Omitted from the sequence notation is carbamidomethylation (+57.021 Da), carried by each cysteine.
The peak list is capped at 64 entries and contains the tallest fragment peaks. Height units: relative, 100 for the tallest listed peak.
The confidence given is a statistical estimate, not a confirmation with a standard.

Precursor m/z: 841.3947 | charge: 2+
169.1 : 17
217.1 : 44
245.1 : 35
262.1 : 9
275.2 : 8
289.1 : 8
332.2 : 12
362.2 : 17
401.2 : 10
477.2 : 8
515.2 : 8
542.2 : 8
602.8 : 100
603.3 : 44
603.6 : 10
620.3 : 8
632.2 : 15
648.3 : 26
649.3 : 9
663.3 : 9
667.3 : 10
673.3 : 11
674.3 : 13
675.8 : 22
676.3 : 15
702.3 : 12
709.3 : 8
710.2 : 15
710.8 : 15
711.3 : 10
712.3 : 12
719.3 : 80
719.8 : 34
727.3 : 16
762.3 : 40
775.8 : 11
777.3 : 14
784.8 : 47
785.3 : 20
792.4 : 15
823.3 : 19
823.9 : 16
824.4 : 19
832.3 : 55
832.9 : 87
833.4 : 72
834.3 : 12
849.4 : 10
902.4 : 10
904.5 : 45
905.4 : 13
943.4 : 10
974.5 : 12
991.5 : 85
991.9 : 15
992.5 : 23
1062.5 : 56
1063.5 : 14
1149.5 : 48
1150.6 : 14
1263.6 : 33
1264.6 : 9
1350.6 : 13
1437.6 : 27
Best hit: IMSSNSASAANGNDSKK
Estimated confidence: high, 99%
Intensity explained: 63%
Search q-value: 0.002
From protein: Polypyrimidine tract-binding protein 1 (PTBP1, P26599)
Protein's organism: Homo sapiens
Measured neutral mass: 1680.775 Da
What each peak is:
169.1 : 17 <unassigned>
217.1 : 44 <a2>
245.1 : 35 <b2>
262.1 : 9 <unassigned>
275.2 : 8 <y2>
289.1 : 8 <unassigned>
332.2 : 12 <b3>
362.2 : 17 <y3>
401.2 : 10 <b4-H2O>
477.2 : 8 <y4>
515.2 : 8 <b5-H2O>
542.2 : 8 <unassigned>
602.8 : 100 <unassigned>
603.3 : 44 <b6-NH3>
603.6 : 10 <unassigned>
620.3 : 8 <b6>
632.2 : 15 <unassigned>
648.3 : 26 <y6>
649.3 : 9 <y6 isotope>
663.3 : 9 <a7>
667.3 : 10 <unassigned>
673.3 : 11 <b7-H2O>
674.3 : 13 <b7-NH3>
675.8 : 22 <y14^2>
676.3 : 15 <unassigned>
702.3 : 12 <unassigned>
709.3 : 8 <unassigned>
710.2 : 15 <unassigned>
710.8 : 15 <unassigned>
711.3 : 10 <unassigned>
712.3 : 12 <unassigned>
719.3 : 80 <y15^2>
719.8 : 34 <unassigned>
727.3 : 16 <unassigned>
762.3 : 40 <y7>
775.8 : 11 <unassigned>
777.3 : 14 <unassigned>
784.8 : 47 <y16^2>
785.3 : 20 <unassigned>
792.4 : 15 <unassigned>
823.3 : 19 <unassigned>
823.9 : 16 <unassigned>
824.4 : 19 <unassigned>
832.3 : 55 <precursor-H2O^2>
832.9 : 87 <unassigned>
833.4 : 72 <y8>
834.3 : 12 <y8 isotope>
849.4 : 10 <b9>
902.4 : 10 <b10-H2O>
904.5 : 45 <y9>
905.4 : 13 <y9 isotope>
943.4 : 10 <unassigned>
974.5 : 12 <y10-NH3>
991.5 : 85 <y10>
991.9 : 15 <unassigned>
992.5 : 23 <unassigned>
1062.5 : 56 <y11>
1063.5 : 14 <y11 isotope>
1149.5 : 48 <y12>
1150.6 : 14 <y12 isotope>
1263.6 : 33 <y13>
1264.6 : 9 <y13 isotope>
1350.6 : 13 <y14>
1437.6 : 27 <y15>

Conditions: Origin (species): Homo sapiens. Protease: trypsin. MS/MS on Orbitrap Fusion Lumos, fragmentation by HCD. Expect fragment mass errors of up to 0.5 m/z.